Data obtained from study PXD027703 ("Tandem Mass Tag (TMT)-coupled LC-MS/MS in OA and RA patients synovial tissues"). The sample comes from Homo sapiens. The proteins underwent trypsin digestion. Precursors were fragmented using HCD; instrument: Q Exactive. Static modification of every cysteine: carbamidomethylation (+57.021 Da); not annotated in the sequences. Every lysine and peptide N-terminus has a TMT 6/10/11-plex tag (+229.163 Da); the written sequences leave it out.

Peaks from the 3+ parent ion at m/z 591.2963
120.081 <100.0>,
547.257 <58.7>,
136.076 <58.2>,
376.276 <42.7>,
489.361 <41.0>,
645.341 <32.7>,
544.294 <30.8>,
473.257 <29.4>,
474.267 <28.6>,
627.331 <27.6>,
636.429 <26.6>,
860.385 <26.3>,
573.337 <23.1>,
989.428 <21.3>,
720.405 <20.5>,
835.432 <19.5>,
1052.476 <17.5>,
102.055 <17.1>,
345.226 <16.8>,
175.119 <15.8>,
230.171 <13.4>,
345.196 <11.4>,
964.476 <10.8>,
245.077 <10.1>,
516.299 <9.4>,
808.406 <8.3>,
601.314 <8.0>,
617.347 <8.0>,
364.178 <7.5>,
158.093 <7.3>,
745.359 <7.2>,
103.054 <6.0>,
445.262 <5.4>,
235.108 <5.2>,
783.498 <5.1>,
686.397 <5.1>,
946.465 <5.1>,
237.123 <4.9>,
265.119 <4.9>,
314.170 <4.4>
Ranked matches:
* DQATYEDFVEGLR (prob. 0.99)
Modified residues: only the fixed ones; Chemical formula: C75[13C]4H119N18[15N]O27; Mass error: +2.4 ppm; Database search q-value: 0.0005; Species: Homo sapiens; Order not shown by the fragments: G11-L12
Annotated peaks:
- y1, 175.12
- y3, 345.23
- y4, 474.27
- y5, 573.34
- y6, 720.41
- y7, 835.43
- y8, 964.48
- b1, 345.20
- b2, 473.26
- b3, 544.29
- b4, 645.34
- b5, 808.41
- b7, 1052.48
- y1-NH3, 158.09
- y8-H2O, 946.47
- b4-H2O, 627.33
- a2, 445.26
- a3, 516.30
- a4, 617.35
- TY-CO internal, 237.12
- ED internal, 245.08
- TY internal, 265.12
- immonium E, 102.06
- immonium F, 120.08
- immonium Y, 136.08
- tag ion, 230.17